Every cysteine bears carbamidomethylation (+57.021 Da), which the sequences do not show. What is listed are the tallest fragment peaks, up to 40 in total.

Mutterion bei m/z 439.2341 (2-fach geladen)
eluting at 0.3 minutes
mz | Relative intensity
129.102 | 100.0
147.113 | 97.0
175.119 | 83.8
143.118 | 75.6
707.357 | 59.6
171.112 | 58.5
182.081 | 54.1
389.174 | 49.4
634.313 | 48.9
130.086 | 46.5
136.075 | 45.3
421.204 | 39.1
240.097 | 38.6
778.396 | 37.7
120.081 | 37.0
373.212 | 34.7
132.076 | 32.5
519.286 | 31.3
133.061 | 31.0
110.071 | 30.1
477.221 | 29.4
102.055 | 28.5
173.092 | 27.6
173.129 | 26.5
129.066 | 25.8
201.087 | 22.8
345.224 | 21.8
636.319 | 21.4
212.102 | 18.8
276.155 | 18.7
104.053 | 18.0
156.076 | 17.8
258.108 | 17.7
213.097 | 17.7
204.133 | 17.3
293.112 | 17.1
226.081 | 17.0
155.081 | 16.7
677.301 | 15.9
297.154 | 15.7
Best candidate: VAATASTEK
Conf.: secure
Formula: C36H64N10O15 | Theoretical neutral mass: 876.4553 Da | Source protein: NADPH-dependent alkenal/one oxidoreductase, chloroplastic (AOR, Q9ZUC1) | Protein positions: 256-264 | Organism: Arabidopsis thaliana | Measured neutral mass: 876.454 Da | Order not shown by the fragments: T4-T7
Peaks accounted for: 102.06 = immonium E, 129.10 = y1-H2O, 130.09 = y1-NH3, 143.12 = a2, 147.11 = y1, 171.11 = b2, 276.16 = y2, 636.32 = y6, 707.36 = y7, 778.40 = y8

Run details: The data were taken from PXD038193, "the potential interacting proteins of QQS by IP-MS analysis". organism=Arabidopsis thaliana. Sample details: material: anthers; time: flower stage 12-15; genotype: QQS overexpression (35S:QQS-Flag); extract: anti-FLAG immunoprecipitation. Proteolytic enzyme: trypsin. Acquisition details: instrument LTQ, fragmentation HCD.